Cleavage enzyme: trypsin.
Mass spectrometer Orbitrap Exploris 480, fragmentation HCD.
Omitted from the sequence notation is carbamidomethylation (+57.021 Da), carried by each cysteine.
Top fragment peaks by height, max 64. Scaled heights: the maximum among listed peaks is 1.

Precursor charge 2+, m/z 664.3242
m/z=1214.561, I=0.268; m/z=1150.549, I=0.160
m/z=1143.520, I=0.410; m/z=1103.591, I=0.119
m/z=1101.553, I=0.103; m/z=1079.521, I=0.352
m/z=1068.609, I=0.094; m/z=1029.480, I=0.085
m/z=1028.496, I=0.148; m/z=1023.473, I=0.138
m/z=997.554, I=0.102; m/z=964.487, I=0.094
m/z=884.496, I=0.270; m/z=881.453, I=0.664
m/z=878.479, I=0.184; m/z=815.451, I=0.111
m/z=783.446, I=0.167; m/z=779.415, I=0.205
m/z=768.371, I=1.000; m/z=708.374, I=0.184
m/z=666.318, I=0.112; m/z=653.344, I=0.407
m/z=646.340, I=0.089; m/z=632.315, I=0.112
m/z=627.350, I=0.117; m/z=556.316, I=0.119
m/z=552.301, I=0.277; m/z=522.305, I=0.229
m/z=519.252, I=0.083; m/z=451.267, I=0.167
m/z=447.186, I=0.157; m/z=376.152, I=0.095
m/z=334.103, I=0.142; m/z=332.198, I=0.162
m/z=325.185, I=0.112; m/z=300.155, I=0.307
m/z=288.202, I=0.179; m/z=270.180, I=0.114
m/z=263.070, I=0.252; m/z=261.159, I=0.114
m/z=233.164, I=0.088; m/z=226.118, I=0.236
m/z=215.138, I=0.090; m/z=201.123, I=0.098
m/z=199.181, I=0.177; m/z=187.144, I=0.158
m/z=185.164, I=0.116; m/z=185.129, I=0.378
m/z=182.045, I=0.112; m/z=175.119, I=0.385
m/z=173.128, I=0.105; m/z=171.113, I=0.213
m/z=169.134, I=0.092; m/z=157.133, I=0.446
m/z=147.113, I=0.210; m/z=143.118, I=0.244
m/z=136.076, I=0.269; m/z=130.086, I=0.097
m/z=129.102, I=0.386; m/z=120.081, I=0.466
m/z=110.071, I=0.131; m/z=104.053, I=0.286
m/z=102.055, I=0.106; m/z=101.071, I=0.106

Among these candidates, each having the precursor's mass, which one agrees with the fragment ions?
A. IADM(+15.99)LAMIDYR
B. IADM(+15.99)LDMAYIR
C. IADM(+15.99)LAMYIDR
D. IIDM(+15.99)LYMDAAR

Candidate B. Compare the matched b and y ions: 9 for A, 13 for B, 9 for C and 2 for D.

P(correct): 99%
Matched peaks:
mz,ion
175.119,y(1)
288.202,y(2)
451.267,y(3)
522.305,y(4)
653.344,y(5)
768.371,y(6)
881.453,y(7)
1028.496,y(8)
1143.520,y(9)
1214.561,y(10)
185.129,b(2)
300.155,b(3)
447.186,b(4)
964.487,y(8)-CH4SO
1079.521,y(9)-CH4SO
1150.549,y(10)-CH4SO
157.133,a(2)
263.070,int DM(+15.99)
376.152,int DM(+15.99)L
104.053,imm(M)
136.076,imm(Y)